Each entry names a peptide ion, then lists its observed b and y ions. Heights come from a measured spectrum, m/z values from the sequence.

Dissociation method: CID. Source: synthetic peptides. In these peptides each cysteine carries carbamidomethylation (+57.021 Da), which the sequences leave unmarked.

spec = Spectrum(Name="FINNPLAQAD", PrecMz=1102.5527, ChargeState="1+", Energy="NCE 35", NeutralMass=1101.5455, mz_values=np.array([333.140, 404.178, 489.246, 586.298, 614.314, 699.382, 728.357, 770.420, 842.400, 898.478, 955.484, 969.515]), intensity_values=np.array([0.3, 0.7, 2.7, 2.9, 30.0, 14.5, 7.7, 30.8, 7.7, 75.4, 0.9, 100.0]), ion=["y3", "y4", "b4", "b5", "y6", "b6", "y7", "b7", "y8", "b8", "y9", "b9"])

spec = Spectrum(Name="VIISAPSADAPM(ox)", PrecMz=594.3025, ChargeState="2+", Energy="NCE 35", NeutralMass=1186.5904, mz_values=np.array([166.053, 213.160, 263.106, 326.244, 334.143, 413.276, 449.170, 484.313, 520.207, 581.366, 607.239, 668.398, 704.292, 739.435, 775.329, 854.462, 862.361, 925.499, 975.445, 1022.552, 1088.529]), intensity_values=np.array([0.1, 4.7, 33.4, 6.6, 9.6, 4.5, 5.8, 37.4, 19.2, 1.9, 2.5, 2.5, 100.0, 5.8, 9.2, 10.7, 20.0, 32.3, 5.5, 1.9, 0.1]), ion=["y1", "b2", "y2", "b3", "y3", "b4", "y4", "b5", "y5", "b6", "y6", "b7", "y7", "b8", "y8", "b9", "y9", "b10", "y10", "b11", "y11"])

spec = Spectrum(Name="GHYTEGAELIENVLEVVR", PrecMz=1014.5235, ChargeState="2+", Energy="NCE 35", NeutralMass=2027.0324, mz_values=np.array([358.151, 373.256, 459.199, 502.298, 536.259, 588.241, 592.356, 615.382, 645.263, 692.396, 707.336, 714.451, 716.300, 720.906, 785.428, 828.399, 828.494, 845.342, 917.483, 927.468, 957.536, 958.427, 986.013, 1070.620, 1071.510, 1183.704, 1200.553, 1312.747, 1314.596, 1383.784, 1413.664, 1440.806, 1526.749, 1569.848, 1655.791, 1670.896, 1754.859, 1833.959, 1853.928]), intensity_values=np.array([11.0, 10.8, 5.0, 20.6, 0.7, 18.6, 0.8, 21.5, 6.1, 2.4, 0.9, 13.2, 26.0, 0.5, 3.1, 48.4, 48.4, 38.2, 5.2, 3.3, 83.4, 96.4, 5.4, 64.6, 100.0, 56.3, 25.4, 47.3, 16.1, 13.7, 16.3, 62.2, 20.1, 17.1, 11.1, 26.3, 8.8, 16.9, 15.2]), ion=["b3", "y3", "b4", "y4", "b10^2", "b5", "y10^2", "y5", "b6", "y12^2", "b13^2", "y6", "b7", "y13^2", "y14^2", "b15^2", "y7", "b8", "y16^2", "b17^2", "y8", "b9", "y17^2", "y9", "b10", "y10", "b11", "y11", "b12", "y12", "b13", "y13", "b14", "y14", "b15", "y15", "b16", "y16", "b17"])

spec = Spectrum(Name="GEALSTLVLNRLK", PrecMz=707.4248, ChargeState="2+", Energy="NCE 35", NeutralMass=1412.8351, mz_values=np.array([258.108, 260.197, 371.193, 371.750, 416.298, 428.292, 458.225, 522.332, 530.341, 559.272, 577.830, 578.874, 614.393, 634.372, 643.425, 672.356, 678.914, 742.493, 771.425, 855.577, 884.509, 956.625, 998.552, 1043.657, 1154.653, 1156.741, 1227.778, 1267.737]), intensity_values=np.array([21.0, 3.9, 10.0, 1.7, 10.9, 4.4, 6.3, 32.9, 50.7, 8.9, 10.0, 35.9, 64.0, 5.0, 95.2, 15.6, 51.0, 100.0, 17.3, 56.8, 6.8, 60.0, 1.6, 76.9, 20.5, 6.6, 3.4, 23.7]), ion=["b3", "y2", "b4", "y6^2", "y3", "y7^2", "b5", "y9^2", "y4", "b6", "b11^2", "y10^2", "y11^2", "b12^2", "y5", "b7", "y12^2", "y6", "b8", "y7", "b9", "y8", "b10", "y9", "b11", "y10", "y11", "b12"])

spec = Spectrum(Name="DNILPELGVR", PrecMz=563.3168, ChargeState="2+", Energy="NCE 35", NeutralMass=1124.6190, mz_values=np.array([175.119, 230.077, 274.187, 287.171, 331.209, 335.698, 343.161, 392.240, 444.293, 448.782, 456.245, 505.803, 573.336, 670.388, 682.341, 783.472, 795.425, 852.446, 896.556, 951.515]), intensity_values=np.array([0.6, 14.5, 0.8, 0.1, 3.0, 0.6, 33.6, 0.8, 1.7, 0.7, 54.1, 0.4, 0.5, 100.0, 0.5, 34.4, 2.6, 0.7, 6.6, 2.1]), ion=["y1", "b2", "y2", "y5^2", "y3", "y6^2", "b3", "y7^2", "y4", "y8^2", "b4", "y9^2", "y5", "y6", "b6", "y7", "b7", "b8", "y8", "b9"])

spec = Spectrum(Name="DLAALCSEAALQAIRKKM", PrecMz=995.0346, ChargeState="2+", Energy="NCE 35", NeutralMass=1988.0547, mz_values=np.array([278.153, 300.155, 371.193, 406.248, 484.277, 562.349, 565.347, 644.307, 673.385, 675.433, 731.339, 746.471, 753.400, 792.414, 809.942, 845.461, 856.462, 860.382, 874.529, 880.979, 920.509, 931.419, 937.521, 987.613, 1002.456, 1058.650, 1115.540, 1129.687, 1243.599, 1258.730, 1314.636, 1345.762, 1427.720, 1505.793, 1583.821, 1618.877, 1689.914, 1711.916, 1760.951]), intensity_values=np.array([0.2, 3.4, 4.5, 2.2, 3.9, 12.7, 0.4, 1.8, 0.8, 7.8, 0.9, 16.0, 6.1, 0.7, 8.7, 10.3, 2.7, 2.7, 14.6, 10.8, 100.0, 5.3, 25.6, 9.0, 3.7, 14.4, 3.6, 18.8, 1.7, 6.6, 4.0, 16.3, 2.0, 16.9, 6.2, 4.6, 1.5, 6.1, 0.4]), ion=["y2", "b3", "b4", "y3", "b5", "y4", "y10^2", "b6", "y12^2", "y5", "b7", "y6", "y13^2", "b15^2", "y14^2", "y15^2", "b16^2", "b8", "y7", "y16^2", "b17^2", "b9", "y17^2", "y8", "b10", "y9", "b11", "y10", "b12", "y11", "b13", "y12", "b14", "y13", "b15", "y14", "y15", "b16", "y16"])

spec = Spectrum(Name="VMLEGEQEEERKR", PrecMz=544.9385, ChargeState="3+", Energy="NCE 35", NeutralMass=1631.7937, mz_values=np.array([175.119, 230.161, 231.116, 294.682, 303.214, 344.200, 359.204, 423.725, 459.315, 473.243, 487.754, 530.264, 552.276, 580.786, 588.358, 645.308, 659.307, 665.801, 701.850, 717.400, 729.848, 767.370, 787.365, 846.443, 916.408, 974.501, 1045.451, 1174.493]), intensity_values=np.array([0.6, 0.4, 6.6, 0.4, 0.2, 1.1, 0.3, 0.3, 0.4, 1.4, 1.6, 0.6, 0.2, 9.9, 0.2, 13.4, 0.3, 0.3, 100.0, 0.4, 0.4, 12.2, 0.1, 0.7, 0.1, 0.1, 0.1, 0.1]), ion=["y1", "y3^2", "b2", "y4^2", "y2", "b3", "y5^2", "y6^2", "y3", "b4", "y7^2", "b5", "y8^2", "y9^2", "y4", "y10^2", "b6", "b11^2", "y11^2", "y5", "b12^2", "y12^2", "b7", "y6", "b8", "y7", "b9", "b10"])

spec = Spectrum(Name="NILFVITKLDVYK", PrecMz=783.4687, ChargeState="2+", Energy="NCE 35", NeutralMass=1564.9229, mz_values=np.array([228.134, 310.176, 341.218, 409.245, 465.295, 488.287, 490.295, 524.271, 539.829, 579.350, 587.355, 613.363, 628.884, 637.356, 669.905, 700.439, 710.416, 726.447, 765.451, 801.487, 866.498, 929.582, 979.582, 1042.666, 1078.651, 1157.693, 1225.719, 1256.761, 1338.803, 1419.825, 1451.887]), intensity_values=np.array([5.9, 14.6, 44.6, 19.4, 0.6, 23.1, 3.0, 20.0, 10.5, 1.6, 21.8, 20.2, 1.5, 31.2, 100.0, 16.3, 0.9, 6.1, 39.6, 8.4, 54.1, 4.8, 88.2, 10.3, 77.3, 29.4, 70.8, 17.8, 29.5, 9.2, 0.2]), ion=["b2", "y2", "b3", "y3", "b8^2", "b4", "y8^2", "y4", "y9^2", "b10^2", "b5", "y10^2", "b11^2", "y5", "y11^2", "b6", "b12^2", "y12^2", "y6", "b7", "y7", "b8", "y8", "b9", "y9", "b10", "y10", "b11", "y11", "b12", "y12"])

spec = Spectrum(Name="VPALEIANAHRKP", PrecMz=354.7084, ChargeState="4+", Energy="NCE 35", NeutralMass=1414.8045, mz_values=np.array([116.071, 197.128, 241.473, 244.166, 265.152, 268.166, 269.166, 302.847, 304.685, 361.706, 381.250, 397.225, 407.235, 439.586, 453.767, 510.292, 518.288, 537.326, 586.830, 608.363, 610.349, 623.376, 694.413]), intensity_values=np.array([0.8, 2.6, 1.7, 0.6, 5.2, 9.6, 2.2, 30.7, 3.6, 7.4, 23.1, 100.0, 0.8, 16.9, 74.1, 43.6, 3.6, 0.1, 0.1, 0.8, 0.6, 2.7, 0.2]), ion=["y1", "b2", "y6^3", "y2", "y7^3", "b3", "y4^2", "y8^3", "y5^2", "y6^2", "b4", "y7^2", "y11^3", "y12^3", "y8^2", "b5", "y9^2", "y4", "b11^2", "y5", "y11^2", "b6", "b7"])

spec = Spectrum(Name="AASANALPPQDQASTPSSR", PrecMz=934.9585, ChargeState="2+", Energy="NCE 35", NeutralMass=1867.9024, mz_values=np.array([262.151, 301.151, 349.183, 415.194, 446.236, 486.231, 538.752, 547.283, 587.278, 599.315, 634.315, 635.805, 692.347, 696.367, 705.353, 727.865, 784.887, 793.420, 820.405, 833.411, 863.921, 899.440, 921.479, 948.438, 1036.506, 1076.497, 1164.564, 1173.549, 1235.601, 1270.602, 1322.634, 1383.686, 1423.681, 1454.723, 1520.734, 1568.766, 1607.766, 1639.803, 1694.798]), intensity_values=np.array([0.1, 0.1, 0.1, 0.8, 9.6, 1.3, 0.4, 2.5, 0.1, 11.1, 2.2, 9.8, 0.8, 0.2, 1.4, 0.1, 1.1, 0.1, 0.6, 2.1, 0.8, 0.4, 0.7, 1.3, 0.9, 0.4, 1.0, 2.6, 2.2, 100.0, 1.4, 4.5, 6.9, 0.8, 0.1, 0.2, 0.3, 0.1, 0.5]), ion=["y2", "b4", "y3", "b5", "y4", "b6", "y10^2", "y5", "y11^2", "b7", "y6", "y12^2", "y13^2", "b8", "y7", "y14^2", "y15^2", "b9", "y16^2", "y8", "y17^2", "y18^2", "b10", "y9", "b11", "y10", "b12", "y11", "b13", "y12", "b14", "y13", "b15", "y14", "b16", "y15", "b17", "y16", "b18"])